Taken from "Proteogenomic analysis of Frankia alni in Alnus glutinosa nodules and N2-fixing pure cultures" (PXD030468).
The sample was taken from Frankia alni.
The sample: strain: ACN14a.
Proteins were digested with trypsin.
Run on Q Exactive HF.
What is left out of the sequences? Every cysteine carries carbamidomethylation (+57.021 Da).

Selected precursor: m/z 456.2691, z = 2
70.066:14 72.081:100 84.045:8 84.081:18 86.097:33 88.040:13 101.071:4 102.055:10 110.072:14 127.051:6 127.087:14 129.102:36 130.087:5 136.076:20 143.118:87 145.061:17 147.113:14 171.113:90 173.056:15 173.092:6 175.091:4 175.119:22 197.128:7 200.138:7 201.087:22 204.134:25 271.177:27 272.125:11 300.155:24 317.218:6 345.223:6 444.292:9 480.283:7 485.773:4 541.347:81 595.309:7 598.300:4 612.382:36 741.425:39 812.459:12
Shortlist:
1. VAEAPVAVR - 0.99
Formula: C40H70N12O12
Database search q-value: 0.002
Protein's organism: Frankia alni
Precursor neutral mass: 910.524 Da
Fragment matches:
  72.081 imm(V)
  171.113 b2
  143.118 a2
  541.347 y5
  741.425 y7
  612.382 y6
  271.177 y5^2
  300.155 b3
  175.119 y1
  201.087 int. AE
  70.066 imm(P)
  812.459 y8
  272.125 int. AEA
  102.055 imm(E)
  444.292 y4
  84.045 imm(E-H2O)
  197.128 int. PV
  173.092 int. AE-CO
  345.223 y3